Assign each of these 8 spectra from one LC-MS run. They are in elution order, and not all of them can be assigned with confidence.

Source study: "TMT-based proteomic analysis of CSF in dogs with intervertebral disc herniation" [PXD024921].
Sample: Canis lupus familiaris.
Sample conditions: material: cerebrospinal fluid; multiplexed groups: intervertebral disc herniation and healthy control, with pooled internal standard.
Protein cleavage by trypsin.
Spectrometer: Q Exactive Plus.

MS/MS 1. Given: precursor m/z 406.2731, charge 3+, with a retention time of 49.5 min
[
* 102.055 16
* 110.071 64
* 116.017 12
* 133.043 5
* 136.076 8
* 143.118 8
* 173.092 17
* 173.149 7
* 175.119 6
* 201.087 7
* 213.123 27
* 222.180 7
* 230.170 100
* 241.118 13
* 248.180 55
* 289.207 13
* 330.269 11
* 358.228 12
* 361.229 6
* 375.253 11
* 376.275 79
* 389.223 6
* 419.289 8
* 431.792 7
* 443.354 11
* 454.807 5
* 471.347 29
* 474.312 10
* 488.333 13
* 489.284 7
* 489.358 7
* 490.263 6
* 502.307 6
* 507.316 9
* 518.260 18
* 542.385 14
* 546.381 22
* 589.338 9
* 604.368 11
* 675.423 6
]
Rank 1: K[TMT6plex]LAEGLK[TMT6plex]
Estimated probability: 80%
Also possible: [TMT6plex]-KLAEGLK[TMT6plex] 10%
Too few site-determining ions to place the modification firmly.
Annotation (first sequence): 102.06 -> imm E, 230.17 -> tag ion, 330.27 -> a1, 376.28 -> y1, 443.35 -> a2, 471.35 -> b2, 489.36 -> y2, 542.39 -> b3, 546.38 -> y3, 675.42 -> y4

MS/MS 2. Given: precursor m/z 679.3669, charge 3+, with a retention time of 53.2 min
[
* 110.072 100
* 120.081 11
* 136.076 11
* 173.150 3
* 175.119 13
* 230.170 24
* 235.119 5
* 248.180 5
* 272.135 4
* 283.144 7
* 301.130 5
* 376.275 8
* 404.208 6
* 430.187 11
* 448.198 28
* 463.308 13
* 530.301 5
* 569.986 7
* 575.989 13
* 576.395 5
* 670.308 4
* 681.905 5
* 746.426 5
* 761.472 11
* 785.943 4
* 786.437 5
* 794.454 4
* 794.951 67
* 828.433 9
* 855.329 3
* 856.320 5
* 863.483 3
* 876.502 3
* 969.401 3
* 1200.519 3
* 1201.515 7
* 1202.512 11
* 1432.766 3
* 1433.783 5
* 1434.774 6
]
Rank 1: FYHPEK[TMT6plex]EDGQLSK[TMT6plex]
Estimated probability: 99%
Precursor error: +0.4 ppm; Residues whose order the peaks leave open: F1-Y2, K6-E7, G9-Q10
Annotation: 110.07 -> imm H, 120.08 -> imm F, 136.08 -> imm Y, 230.17 -> tag ion, 235.12 -> internal HP, 283.14 -> a2, 301.13 -> internal YH, 376.28 -> y1, 430.19 -> b3-18, 448.20 -> b3, 463.31 -> y2, 530.30 -> y10^3+, 575.99 -> y11^3+, 576.40 -> y3, 681.91 -> y8^2+, 746.43 -> y9^2+, 761.47 -> y5, 785.94 -> y10-18^2+, 786.44 -> y10-17^2+, 794.95 -> y10^2+, 828.43 -> internal PEK[TMT6plex]ED, 863.48 -> y11^2+, 876.50 -> y6

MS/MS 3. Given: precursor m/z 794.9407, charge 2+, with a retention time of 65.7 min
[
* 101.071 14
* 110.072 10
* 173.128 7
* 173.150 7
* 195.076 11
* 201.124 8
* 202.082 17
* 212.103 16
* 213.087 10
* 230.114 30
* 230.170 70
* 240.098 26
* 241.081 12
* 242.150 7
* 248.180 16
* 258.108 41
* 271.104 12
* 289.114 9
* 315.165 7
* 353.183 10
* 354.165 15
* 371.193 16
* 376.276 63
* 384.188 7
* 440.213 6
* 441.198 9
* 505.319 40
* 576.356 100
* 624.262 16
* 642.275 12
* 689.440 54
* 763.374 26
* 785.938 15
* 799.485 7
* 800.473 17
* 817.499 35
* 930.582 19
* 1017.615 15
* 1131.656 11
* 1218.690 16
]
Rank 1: QELSNSLQIAEK[TMT6plex]
Estimated probability: 99%
Precursor error: -0.2 ppm; Residues whose order the peaks leave open: Q1-E2
Annotation: 101.07 -> a1, 173.13 -> internal LS-28, 201.12 -> internal LS, 202.08 -> internal SN, 230.11 -> a2, 230.17 -> tag ion, 240.10 -> b2-18, 241.08 -> b2-17, 242.15 -> internal LQ, 258.11 -> b2, 271.10 -> internal SNS-18, 289.11 -> internal SNS, 315.17 -> internal LSN, 353.18 -> b3-18, 354.17 -> b3-17, 371.19 -> b3, 376.28 -> y1, 440.21 -> b4-18, 441.20 -> b4-17, 505.32 -> y2, 576.36 -> y3, 642.28 -> b6-17, 689.44 -> y4, 785.94 -> prec-18^2+, 799.49 -> y5-18, 800.47 -> y5-17, 817.50 -> y5, 930.58 -> y6, 1017.62 -> y7, 1131.66 -> y8, 1218.69 -> y9

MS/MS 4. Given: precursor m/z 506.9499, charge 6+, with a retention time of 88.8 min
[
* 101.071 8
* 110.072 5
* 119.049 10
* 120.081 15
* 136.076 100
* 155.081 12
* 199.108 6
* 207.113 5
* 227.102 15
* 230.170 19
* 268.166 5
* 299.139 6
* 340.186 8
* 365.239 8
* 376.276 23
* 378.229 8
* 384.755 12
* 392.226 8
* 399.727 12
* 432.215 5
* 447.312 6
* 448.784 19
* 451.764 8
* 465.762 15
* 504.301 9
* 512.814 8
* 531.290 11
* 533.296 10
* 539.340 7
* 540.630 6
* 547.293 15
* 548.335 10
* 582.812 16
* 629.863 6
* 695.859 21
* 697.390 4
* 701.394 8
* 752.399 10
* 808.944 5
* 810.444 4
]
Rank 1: [TMT6plex]-RGNSGPPGAIGQK[TMT6plex]GDPGYPGPSGPK[TMT6plex] as its M+1 isotope
Estimated probability: 55%
Annotation: 101.07 -> imm Q, 136.08 -> imm Y, 230.17 -> tag ion, 376.28 -> y1, 399.73 -> b6^2+, 701.39 -> b5

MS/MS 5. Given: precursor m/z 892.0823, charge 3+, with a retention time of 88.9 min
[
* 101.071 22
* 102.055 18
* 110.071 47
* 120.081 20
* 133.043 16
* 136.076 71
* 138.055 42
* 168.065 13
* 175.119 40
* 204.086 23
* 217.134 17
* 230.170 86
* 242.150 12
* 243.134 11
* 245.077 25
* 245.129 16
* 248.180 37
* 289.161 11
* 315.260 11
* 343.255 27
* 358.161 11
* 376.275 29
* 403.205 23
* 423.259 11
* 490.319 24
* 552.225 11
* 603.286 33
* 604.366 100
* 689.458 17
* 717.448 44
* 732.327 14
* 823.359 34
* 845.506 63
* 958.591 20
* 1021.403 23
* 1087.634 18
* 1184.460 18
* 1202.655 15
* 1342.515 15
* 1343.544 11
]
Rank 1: [TMT6plex]-IFNIQLEDEGTYEC[Carbamidomethyl]EAENNR as its M+1 isotope
Estimated probability: 99%
Residues whose order the peaks leave open: G10-T11, E13-C14, A16-E17
Annotation: 101.07 -> imm Q, 102.06 -> imm E, 120.08 -> imm F, 133.04 -> imm C(cam), 136.08 -> imm Y, 175.12 -> y1, 230.17 -> tag ion, 242.15 -> internal IQ, 243.13 -> internal LE, 245.08 -> internal ED, 289.16 -> y2, 315.26 -> a1, 343.26 -> b1, 358.16 -> internal LED, 403.21 -> y3, 490.32 -> b2, 603.29 -> y5, 604.37 -> b3, 689.46 -> a4, 717.45 -> b4, 732.33 -> y6, 845.51 -> b5, 958.59 -> b6, 1021.40 -> y8, 1087.63 -> b7, 1184.46 -> y9, 1202.66 -> b8, 1342.52 -> y11

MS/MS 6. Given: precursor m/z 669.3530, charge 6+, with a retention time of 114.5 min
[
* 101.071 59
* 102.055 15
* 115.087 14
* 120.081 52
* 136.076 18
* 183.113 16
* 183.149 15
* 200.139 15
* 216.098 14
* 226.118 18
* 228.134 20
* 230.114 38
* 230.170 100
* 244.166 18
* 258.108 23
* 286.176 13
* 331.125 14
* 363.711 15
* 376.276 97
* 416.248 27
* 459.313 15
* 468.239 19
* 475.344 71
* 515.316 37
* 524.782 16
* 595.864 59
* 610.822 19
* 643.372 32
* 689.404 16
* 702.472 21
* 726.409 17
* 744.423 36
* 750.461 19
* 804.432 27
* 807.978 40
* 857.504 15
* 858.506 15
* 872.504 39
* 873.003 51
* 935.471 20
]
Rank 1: [TMT6plex]-WVQTLSDQVQEGVLNTQVTQELTALM[Oxidation]DETMK[TMT6plex] as its M+1 isotope
Estimated probability: 35%
Also possible: [TMT6plex]-WVQTLSDQVQEGVLNTQVTQELTALMDETM[Oxidation]K[TMT6plex] as its M+1 isotope 20%
Too few site-determining ions to place the modification firmly.
Annotation (first sequence): 101.07 -> imm Q, 102.06 -> imm E, 230.17 -> tag ion, 286.18 -> internal LTA, 331.13 -> internal SDQ, 376.28 -> y1, 416.25 -> b1, 515.32 -> b2, 643.37 -> b3, 726.41 -> b4-18, 744.42 -> b4, 857.50 -> b5, 858.51 -> b5 isotope, 935.47 -> y6-64

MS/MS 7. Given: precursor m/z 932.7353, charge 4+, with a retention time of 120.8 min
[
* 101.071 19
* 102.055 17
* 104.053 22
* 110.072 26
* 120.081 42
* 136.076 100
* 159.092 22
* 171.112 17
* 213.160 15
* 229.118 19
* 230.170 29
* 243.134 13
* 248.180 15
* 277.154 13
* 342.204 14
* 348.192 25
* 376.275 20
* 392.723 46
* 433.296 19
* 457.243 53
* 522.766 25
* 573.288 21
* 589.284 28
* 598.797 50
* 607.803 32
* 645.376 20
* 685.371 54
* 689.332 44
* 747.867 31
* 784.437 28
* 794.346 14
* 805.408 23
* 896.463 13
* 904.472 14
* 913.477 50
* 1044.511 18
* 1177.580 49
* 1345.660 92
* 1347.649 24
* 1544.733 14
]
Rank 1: [TMT6plex]-APSAEVEM[Oxidation]TSYVLLAYLVAQPAPTSEELTSASR as its M+1 isotope
Estimated probability: 40%
Also possible: [TMT6plex]-APSAEVEMTSYVLLAYLVAQP[Oxidation]APTSEELTSASR as its M+1 isotope 20%
Too few site-determining ions to place the modification firmly.
Annotation (first sequence): 101.07 -> imm Q, 102.06 -> imm E, 104.05 -> imm M, 136.08 -> imm Y, 230.17 -> tag ion, 348.19 -> internal LAY, 589.28 -> y11^2+, 685.37 -> b5, 784.44 -> b6, 913.48 -> b7, 1177.58 -> y11, 1345.66 -> y13, 1347.65 -> b11-64, 1544.73 -> y15

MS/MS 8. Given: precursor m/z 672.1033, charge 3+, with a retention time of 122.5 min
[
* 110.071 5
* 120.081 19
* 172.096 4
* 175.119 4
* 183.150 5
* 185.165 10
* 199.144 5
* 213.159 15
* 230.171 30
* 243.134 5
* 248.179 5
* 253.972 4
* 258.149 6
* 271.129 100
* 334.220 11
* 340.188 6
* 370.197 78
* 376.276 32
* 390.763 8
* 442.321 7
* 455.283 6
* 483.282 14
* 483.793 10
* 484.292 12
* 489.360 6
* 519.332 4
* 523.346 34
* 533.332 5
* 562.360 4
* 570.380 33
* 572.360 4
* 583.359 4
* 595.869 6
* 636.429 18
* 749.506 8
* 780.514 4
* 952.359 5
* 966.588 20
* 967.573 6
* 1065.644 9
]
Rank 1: [TMT6plex]-VLQPLEGVVVLIFK[TMT6plex] as its M+2 isotope
Estimated probability: 99%
Residues whose order the peaks leave open: V1-L2, P4-L5, E6-G7
Annotation: 120.08 -> imm F, 230.17 -> tag ion, 340.19 -> internal PLE, 376.28 -> y1, 442.32 -> b2, 523.35 -> y2, 570.38 -> b3, 636.43 -> y3, 749.51 -> y4, 780.51 -> b5, 966.59 -> b7, 1065.64 -> b8